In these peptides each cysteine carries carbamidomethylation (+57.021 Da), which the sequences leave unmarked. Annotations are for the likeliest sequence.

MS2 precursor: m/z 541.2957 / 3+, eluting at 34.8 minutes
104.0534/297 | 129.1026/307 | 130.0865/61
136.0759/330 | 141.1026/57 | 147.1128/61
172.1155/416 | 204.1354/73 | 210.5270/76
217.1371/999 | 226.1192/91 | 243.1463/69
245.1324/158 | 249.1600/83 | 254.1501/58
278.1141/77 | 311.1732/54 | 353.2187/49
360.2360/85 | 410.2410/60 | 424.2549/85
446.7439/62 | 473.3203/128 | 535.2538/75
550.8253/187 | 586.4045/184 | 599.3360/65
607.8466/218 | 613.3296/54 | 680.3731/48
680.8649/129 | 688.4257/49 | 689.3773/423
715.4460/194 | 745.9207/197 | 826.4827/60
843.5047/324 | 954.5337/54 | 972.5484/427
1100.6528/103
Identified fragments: nothing assigned
Interpretation: unassigned

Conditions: organism=Clostridioides difficile 630. Conditions of this sample: strain: 630; material: spores; extract: total spore proteins, urea 8 M. Enzyme used for proteolysis: trypsin. Acquired on Q Exactive HF with HCD.